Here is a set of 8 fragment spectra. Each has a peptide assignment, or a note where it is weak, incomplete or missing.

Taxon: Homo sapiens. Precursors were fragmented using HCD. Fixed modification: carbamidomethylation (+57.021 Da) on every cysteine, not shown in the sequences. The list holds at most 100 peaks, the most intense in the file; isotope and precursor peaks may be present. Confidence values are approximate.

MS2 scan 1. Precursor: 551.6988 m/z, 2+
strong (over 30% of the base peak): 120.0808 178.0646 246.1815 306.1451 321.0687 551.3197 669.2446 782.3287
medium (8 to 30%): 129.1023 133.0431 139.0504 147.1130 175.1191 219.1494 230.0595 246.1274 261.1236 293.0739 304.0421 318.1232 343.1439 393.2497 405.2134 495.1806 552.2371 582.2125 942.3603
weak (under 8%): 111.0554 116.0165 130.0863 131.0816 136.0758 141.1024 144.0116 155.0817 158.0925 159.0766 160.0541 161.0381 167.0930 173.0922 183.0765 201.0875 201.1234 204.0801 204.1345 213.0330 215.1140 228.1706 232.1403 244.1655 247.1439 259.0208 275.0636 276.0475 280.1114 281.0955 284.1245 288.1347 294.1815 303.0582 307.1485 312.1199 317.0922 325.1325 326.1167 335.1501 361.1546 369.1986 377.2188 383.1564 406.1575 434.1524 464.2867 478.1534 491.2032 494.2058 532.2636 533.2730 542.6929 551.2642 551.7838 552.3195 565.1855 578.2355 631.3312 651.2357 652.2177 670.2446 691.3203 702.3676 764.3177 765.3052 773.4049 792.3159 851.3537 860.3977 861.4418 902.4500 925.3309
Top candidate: CCISSCCR
Match probability: 0.99
Mods: only the fixed ones
Chemical formula: C38H67N15O15S4
Fragment ions:
175.1191 → y1
335.1501 → y2
495.1806 → y3
582.2125 → y4
669.2446 → y5
782.3287 → y6
942.3603 → y7
321.0687 → b2
434.1524 → b3
158.0925 → y1-NH3
318.1232 → y2-NH3
478.1534 → y3-NH3
565.1855 → y4-NH3
651.2357 → y5-H2O
652.2177 → y5-NH3
326.1167 → y5-H2O^2
764.3177 → y6-H2O
765.3052 → y6-NH3
383.1564 → y6-NH3^2
925.3309 → y7-NH3
303.0582 → b2-H2O
133.0431 → a1
293.0739 → a2
406.1575 → a3
542.6929 → parent-H2O^2
201.1234 → internal IS
343.1439 → internal CIS-H2O
361.1546 → internal CIS
670.2446 → y5 isotope

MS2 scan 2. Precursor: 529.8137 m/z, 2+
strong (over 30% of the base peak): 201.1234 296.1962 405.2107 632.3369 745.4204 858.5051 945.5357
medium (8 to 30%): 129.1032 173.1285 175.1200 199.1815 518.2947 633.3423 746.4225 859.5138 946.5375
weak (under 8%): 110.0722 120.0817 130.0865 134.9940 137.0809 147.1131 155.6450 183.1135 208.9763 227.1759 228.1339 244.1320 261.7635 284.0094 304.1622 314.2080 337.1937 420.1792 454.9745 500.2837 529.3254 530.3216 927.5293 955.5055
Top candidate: ISLLNLTER
Match probability: 0.99
Mods: none
Chemical formula: C46H83N13O15
Fragment ions:
175.1200 → y1
304.1622 → y2
405.2107 → y3
518.2947 → y4
632.3369 → y5
745.4204 → y6
858.5051 → y7
945.5357 → y8
201.1234 → b2
314.2080 → b3
500.2837 → y4-H2O
927.5293 → y8-H2O
183.1135 → b2-H2O
296.1962 → b3-H2O
173.1285 → a2
199.1815 → internal LL-CO
227.1759 → internal LL
228.1339 → internal LN
633.3423 → y5 isotope
746.4225 → y6 isotope
859.5138 → y7 isotope
946.5375 → y8 isotope

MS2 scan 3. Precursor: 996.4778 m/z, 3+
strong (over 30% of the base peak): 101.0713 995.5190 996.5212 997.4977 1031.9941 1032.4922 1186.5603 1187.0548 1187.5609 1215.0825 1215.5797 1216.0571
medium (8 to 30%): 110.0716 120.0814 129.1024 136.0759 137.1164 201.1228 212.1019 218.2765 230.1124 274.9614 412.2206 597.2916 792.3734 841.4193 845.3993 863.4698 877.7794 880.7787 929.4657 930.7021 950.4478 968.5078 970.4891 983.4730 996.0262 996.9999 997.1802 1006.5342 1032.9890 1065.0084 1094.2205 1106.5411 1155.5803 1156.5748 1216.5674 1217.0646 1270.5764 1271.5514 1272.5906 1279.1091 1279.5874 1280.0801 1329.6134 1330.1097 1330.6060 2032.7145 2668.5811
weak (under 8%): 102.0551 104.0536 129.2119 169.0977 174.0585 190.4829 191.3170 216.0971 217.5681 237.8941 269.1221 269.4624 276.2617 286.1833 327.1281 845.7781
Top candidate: LSQTQGPPDYPRFVESVDEYQFVER picked at isotope +1
Match probability: 0.90
Mods: none
Chemical formula: C134H196N34O44
Fragment ions:
841.4193 → y6
950.4478 → y15^2
1031.9941 → y16^2
1186.5603 → y19^2
1215.0825 → y20^2
1279.1091 → y21^2
1329.6134 → y22^2
201.1228 → b2
1270.5764 → y21-NH3^2
412.2206 → b4-H2O
597.2916 → b6-H2O
792.3734 → b8-NH3
1065.0084 → b19-NH3^2
101.0713 → immonium Q
102.0551 → immonium E
120.0814 → immonium F
136.0759 → immonium Y
1032.4922 → y16^2 isotope
1032.9890 → y16^2 2nd isotope
1187.0548 → y19^2 isotope
1187.5609 → y19^2 2nd isotope
1215.5797 → y20^2 isotope
1330.1097 → y22^2 isotope
1330.6060 → y22^2 2nd isotope

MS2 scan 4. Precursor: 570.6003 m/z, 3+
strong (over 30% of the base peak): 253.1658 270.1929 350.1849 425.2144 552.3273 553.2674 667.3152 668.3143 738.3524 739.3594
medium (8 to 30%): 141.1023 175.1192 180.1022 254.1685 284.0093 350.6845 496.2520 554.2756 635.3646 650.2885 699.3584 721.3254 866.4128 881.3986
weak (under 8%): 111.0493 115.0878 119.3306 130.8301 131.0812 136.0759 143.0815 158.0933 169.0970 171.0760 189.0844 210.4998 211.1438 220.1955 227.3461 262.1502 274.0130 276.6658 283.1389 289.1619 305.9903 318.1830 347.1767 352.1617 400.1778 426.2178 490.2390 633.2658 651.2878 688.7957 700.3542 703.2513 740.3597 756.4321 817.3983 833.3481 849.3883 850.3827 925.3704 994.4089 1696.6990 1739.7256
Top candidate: LRPANMCQ[+0.9840]ANGAYSR
Match probability: 0.75
Other contenders: LRPAN[+0.9840]MCQANGAYSR (0.15); LRPANMCQANGAYSR picked at isotope +1 (0.10)
Fragment ions under the best match:
175.1192 → y1
262.1502 → y2
425.2144 → y3
496.2520 → y4
553.2674 → y5
667.3152 → y6
738.3524 → y7
270.1929 → b2
552.3273 → b5
276.6658 → b5^2
158.0933 → y1-NH3
650.2885 → y6-NH3
721.3254 → y7-NH3
849.3883 → y8-H2O
253.1658 → b2-NH3
141.1023 → internal PA-CO
169.0970 → internal PA
283.1389 → internal PAN
703.2513 → internal PANMCQ[+0.9840]
136.0759 → immonium Y
254.1685 → b2-NH3 isotope
426.2178 → y3 isotope
554.2756 → y5 isotope
651.2878 → y6-NH3 isotope
668.3143 → y6 isotope
739.3594 → y7 isotope
740.3597 → y7 2nd isotope

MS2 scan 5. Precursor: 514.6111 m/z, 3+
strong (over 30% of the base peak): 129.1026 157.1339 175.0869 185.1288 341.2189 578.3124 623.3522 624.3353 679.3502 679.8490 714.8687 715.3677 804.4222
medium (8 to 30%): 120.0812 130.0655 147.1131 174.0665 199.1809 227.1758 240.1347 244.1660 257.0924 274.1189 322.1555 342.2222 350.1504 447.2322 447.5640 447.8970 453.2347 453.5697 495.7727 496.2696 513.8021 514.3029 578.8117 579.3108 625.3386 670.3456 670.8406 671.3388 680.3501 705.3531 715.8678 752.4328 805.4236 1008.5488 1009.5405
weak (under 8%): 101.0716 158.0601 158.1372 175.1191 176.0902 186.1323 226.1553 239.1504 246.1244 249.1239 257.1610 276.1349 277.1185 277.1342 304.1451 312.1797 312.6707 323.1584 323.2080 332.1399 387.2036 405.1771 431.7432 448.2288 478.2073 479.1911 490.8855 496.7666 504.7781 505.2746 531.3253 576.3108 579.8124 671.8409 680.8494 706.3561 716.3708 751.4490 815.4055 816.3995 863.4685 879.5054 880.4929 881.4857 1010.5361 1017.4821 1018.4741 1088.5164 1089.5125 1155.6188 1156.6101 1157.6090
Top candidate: LAWYQQKPGQ[+0.9840]PPK
Match probability: 0.95
Mods: deamidation on Q10
Chemical formula: C73H108N18O19
Fragment ions:
147.1131 → y1
244.1660 → y2
341.2189 → y3
624.3353 → y6
312.6707 → y6^2
752.4328 → y7
880.4929 → y8
1008.5488 → y9
504.7781 → y9^2
679.3502 → y11^2
714.8687 → y12^2
185.1288 → b2
129.1026 → y1-H2O
226.1553 → y2-H2O
323.2080 → y3-H2O
453.2347 → y4-NH3
863.4685 → y8-NH3
496.2696 → y9-NH3^2
670.8406 → y11-NH3^2
157.1339 → a2
478.2073 → internal WYQ
101.0716 → immonium Q
158.1372 → a2 isotope
186.1323 → b2 isotope
342.2222 → y3 isotope
496.7666 → y9-NH3^2 isotope
625.3386 → y6 isotope
671.3388 → y11-NH3^2 isotope
671.8409 → y11-NH3^2 2nd isotope
679.8490 → y11^2 isotope
680.3501 → y11^2 2nd isotope
680.8494 → y11^2 3rd isotope
715.3677 → y12^2 isotope
715.8678 → y12^2 2nd isotope
716.3708 → y12^2 3rd isotope

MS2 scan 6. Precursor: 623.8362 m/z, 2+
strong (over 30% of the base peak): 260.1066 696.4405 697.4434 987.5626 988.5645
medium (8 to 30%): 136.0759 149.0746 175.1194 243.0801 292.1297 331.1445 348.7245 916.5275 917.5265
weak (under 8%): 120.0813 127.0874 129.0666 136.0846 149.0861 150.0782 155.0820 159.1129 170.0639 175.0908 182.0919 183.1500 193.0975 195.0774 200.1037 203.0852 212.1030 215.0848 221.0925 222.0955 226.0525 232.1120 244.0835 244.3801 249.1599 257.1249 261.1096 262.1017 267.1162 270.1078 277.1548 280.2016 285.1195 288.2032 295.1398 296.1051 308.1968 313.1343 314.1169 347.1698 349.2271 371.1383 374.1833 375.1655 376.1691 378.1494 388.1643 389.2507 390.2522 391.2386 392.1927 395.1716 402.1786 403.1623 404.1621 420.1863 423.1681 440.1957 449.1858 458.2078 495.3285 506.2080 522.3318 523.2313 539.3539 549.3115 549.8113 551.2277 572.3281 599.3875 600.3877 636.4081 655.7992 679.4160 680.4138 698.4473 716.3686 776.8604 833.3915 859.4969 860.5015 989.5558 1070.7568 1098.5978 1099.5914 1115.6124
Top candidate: MQAGYPPITIR
Match probability: 0.99
Mods: none
Chemical formula: C56H91N15O15S
Fragment ions:
175.1194 → y1
288.2032 → y2
389.2507 → y3
599.3875 → y5
696.4405 → y6
348.7245 → y6^2
859.4969 → y7
916.5275 → y8
987.5626 → y9
1115.6124 → y10
260.1066 → b2
331.1445 → b3
388.1643 → b4
551.2277 → b5
679.4160 → y6-NH3
1098.5978 → y10-NH3
549.3115 → y10-H2O^2
243.0801 → b2-NH3
313.1343 → b3-H2O
314.1169 → b3-NH3
371.1383 → b4-NH3
232.1120 → a2
523.2313 → a5
129.0666 → internal AG
193.0975 → internal GY-CO
200.1037 → internal QA
221.0925 → internal GY
257.1249 → internal QAG
292.1297 → internal AGY
308.1968 → internal PPI
420.1863 → internal QAGY
522.3318 → internal PPITI
136.0759 → immonium Y
244.0835 → b2-NH3 isotope
261.1096 → b2 isotope
349.2271 → y6^2 isotope
390.2522 → y3 isotope
549.8113 → y10-H2O^2 isotope
600.3877 → y5 isotope
680.4138 → y6-NH3 isotope
697.4434 → y6 isotope
698.4473 → y6 2nd isotope
860.5015 → y7 isotope
917.5265 → y8 isotope
988.5645 → y9 isotope
1099.5914 → y10-NH3 isotope

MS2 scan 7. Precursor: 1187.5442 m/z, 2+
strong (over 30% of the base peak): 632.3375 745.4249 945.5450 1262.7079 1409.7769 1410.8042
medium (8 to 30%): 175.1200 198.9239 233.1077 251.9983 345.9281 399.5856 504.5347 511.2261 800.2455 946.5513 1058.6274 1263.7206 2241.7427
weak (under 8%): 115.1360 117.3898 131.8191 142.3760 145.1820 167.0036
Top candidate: DDM[+15.9949]DEDEVFGFISLLNLTER
Match probability: 0.90
Mods: oxidation on M3
Chemical formula: C102H156N24O39S
Fragment ions:
175.1200 → y1
632.3375 → y5
745.4249 → y6
945.5450 → y8
1058.6274 → y9
1262.7079 → y11
1409.7769 → y12
946.5513 → y8 isotope
1263.7206 → y11 isotope

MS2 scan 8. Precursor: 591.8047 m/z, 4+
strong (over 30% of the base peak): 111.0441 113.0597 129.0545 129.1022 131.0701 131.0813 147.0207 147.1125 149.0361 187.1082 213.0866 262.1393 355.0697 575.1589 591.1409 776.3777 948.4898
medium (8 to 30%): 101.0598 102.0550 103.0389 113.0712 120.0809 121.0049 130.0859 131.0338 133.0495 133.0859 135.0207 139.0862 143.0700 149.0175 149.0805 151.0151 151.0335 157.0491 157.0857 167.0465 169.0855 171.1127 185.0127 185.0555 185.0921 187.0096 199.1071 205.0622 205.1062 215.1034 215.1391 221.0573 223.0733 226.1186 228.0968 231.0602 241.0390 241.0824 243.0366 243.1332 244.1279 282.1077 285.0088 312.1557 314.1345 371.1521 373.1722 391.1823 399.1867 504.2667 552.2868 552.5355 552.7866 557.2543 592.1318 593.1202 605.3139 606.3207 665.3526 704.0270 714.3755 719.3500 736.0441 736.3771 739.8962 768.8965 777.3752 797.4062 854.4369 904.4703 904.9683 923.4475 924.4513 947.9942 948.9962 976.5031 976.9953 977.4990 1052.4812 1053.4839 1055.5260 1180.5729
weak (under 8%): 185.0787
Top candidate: GTPDVSSALDKLKEFGNTLEDK
Match probability: 0.99
Mods: none
Chemical formula: C102H166N26O38
Fragment ions:
147.1125 → y1
262.1393 → y2
391.1823 → y3
504.2667 → y4
605.3139 → y5
719.3500 → y6
776.3777 → y7
923.4475 → y8
1052.4812 → y9
1180.5729 → y10
768.8965 → y13^2
904.4703 → y16^2
947.9942 → y17^2
665.3526 → y18^3
736.0441 → y20^3
552.2868 → y20^4
371.1521 → b4
557.2543 → b6
129.1022 → y1-H2O
130.0859 → y1-NH3
244.1279 → y2-H2O
373.1722 → y3-H2O
131.0813 → a2
312.1557 → internal PDV
314.1345 → internal TPD
399.1867 → internal PDVS
102.0550 → immonium E
120.0809 → immonium F
552.5355 → y20^4 isotope
552.7866 → y20^4 2nd isotope
606.3207 → y5 isotope
736.3771 → y20^3 isotope
777.3752 → y7 isotope
904.9683 → y16^2 isotope
924.4513 → y8 isotope
948.4898 → y17^2 isotope
948.9962 → y17^2 2nd isotope
1053.4839 → y9 isotope